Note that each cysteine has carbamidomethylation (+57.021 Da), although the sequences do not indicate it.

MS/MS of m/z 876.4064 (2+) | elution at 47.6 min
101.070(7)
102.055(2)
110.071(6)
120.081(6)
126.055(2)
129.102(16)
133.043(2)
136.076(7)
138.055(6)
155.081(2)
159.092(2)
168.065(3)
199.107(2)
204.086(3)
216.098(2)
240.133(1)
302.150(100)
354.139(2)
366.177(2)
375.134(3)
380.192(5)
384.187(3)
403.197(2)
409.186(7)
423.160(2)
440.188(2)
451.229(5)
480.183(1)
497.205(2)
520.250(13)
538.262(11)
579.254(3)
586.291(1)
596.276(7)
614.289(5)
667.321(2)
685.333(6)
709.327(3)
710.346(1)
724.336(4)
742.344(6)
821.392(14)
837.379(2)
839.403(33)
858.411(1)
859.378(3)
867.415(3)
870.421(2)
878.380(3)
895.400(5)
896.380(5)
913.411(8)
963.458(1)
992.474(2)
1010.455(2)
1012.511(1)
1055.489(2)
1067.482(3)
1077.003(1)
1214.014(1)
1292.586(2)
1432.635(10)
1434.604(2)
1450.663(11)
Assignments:
m/z 101.07: imm(Q)
m/z 155.08: internal PG
m/z 159.09: imm(W)
m/z 199.11: internal TP
m/z 216.10: internal SQ
m/z 302.15: y2+
m/z 366.18: internal NPGP
m/z 380.19: internal PGPQ
m/z 384.19: internal PQGT
m/z 403.20: y3+
m/z 440.19: b6-H2O+
m/z 497.21: b7-H2O+
m/z 538.26: internal PGPQGT
m/z 586.29: a8+
m/z 596.28: b8-H2O+
m/z 614.29: b8+
m/z 667.32: y6-H2O+
m/z 685.33: y6+
m/z 724.34: b9-H2O+
m/z 742.34: b9+
m/z 821.39: y8-H2O+
m/z 839.40: y8+
m/z 895.40: b11-H2O+
m/z 896.38: b11-NH3+
m/z 913.41: b11+
m/z 1010.46: b12+
m/z 1067.48: b13+
m/z 1292.59: b15+
m/z 1450.66: b17+
Best hit: GSQGGAGVQGNPGPQGTPW [high]
Chemical formula: C74H110N24O26 | Theoretical neutral mass: 1750.8023 Da | Intensity explained: 66% | Bond coverage: 8 of 18 | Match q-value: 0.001 | Neutral mass: 1750.798 Da | Order not fixed by the main ion series: G1-V8, G10-N11, P14-Q15, P18-W19

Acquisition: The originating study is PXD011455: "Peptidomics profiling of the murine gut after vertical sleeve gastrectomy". The sample was prepared from Mus musculus. Experimental condition: extract: 80% acetonitrile supernatant, HLB solid phase extraction, reduced and alkylated peptides. The peptides under study were measured in the absence of a protease digestion step. The instrument in this experiment was Q Exactive.